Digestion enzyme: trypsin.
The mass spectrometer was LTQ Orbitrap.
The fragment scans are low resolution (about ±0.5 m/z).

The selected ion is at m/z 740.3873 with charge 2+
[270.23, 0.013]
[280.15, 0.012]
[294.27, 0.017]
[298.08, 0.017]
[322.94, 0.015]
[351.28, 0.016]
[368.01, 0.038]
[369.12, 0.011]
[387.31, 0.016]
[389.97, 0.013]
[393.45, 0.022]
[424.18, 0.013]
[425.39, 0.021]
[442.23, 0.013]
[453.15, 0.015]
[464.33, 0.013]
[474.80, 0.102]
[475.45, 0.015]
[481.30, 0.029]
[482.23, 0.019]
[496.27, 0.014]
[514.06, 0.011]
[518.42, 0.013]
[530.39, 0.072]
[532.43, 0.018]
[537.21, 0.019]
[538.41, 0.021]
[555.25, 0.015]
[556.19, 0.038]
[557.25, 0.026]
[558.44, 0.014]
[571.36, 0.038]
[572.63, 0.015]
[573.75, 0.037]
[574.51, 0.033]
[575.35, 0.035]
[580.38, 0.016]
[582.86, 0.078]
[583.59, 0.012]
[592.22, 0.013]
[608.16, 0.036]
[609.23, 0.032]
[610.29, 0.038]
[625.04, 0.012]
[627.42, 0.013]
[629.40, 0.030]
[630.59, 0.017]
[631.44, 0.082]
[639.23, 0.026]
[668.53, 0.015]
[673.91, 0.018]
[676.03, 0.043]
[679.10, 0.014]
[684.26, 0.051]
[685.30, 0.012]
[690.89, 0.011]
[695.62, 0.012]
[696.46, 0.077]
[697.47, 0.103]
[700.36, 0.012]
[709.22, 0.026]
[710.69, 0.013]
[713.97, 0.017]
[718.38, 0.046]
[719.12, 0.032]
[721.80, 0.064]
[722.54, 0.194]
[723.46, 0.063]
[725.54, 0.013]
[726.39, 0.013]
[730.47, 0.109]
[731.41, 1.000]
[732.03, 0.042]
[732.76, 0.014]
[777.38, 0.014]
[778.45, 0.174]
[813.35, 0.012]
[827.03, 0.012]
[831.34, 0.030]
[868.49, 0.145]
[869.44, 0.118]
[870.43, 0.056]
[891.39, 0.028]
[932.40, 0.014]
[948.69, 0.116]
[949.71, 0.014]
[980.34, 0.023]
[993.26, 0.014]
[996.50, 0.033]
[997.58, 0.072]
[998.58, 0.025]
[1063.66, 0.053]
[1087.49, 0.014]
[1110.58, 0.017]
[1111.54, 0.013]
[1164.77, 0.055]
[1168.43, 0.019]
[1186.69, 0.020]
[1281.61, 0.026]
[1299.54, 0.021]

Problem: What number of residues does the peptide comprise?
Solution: 12 residues in total.

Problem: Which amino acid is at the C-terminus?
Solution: It is arginine (R).

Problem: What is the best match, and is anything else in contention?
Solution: {"EWTDGLFTHVLR(+6)": 0.99}

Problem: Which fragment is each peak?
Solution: 393.45 (y3); 530.39 (y4); 631.44 (y5); 778.45 (y6); 948.69 (y8); 474.80 (y8^2+); 1063.66 (y9); 1164.77 (y10); 582.86 (y10^2+); 676.03 (y11^2+); 1186.69 (b10); 1299.54 (b11); 571.36 (b5-18); 684.26 (b6-18); 831.34 (b7-18); 1281.61 (b11-18); 731.41 (precursor-18^2+); 685.30 (b6-18 isotope); 949.71 (y8 isotope)

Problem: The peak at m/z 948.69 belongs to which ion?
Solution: m/z 948.69 corresponds to y8, i.e. the last 8 residues (GLFTHVLR), charge 1+.

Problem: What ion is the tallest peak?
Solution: Assignment for m/z 731.41: precursor-18^2+, i.e. the whole peptide after loss of water.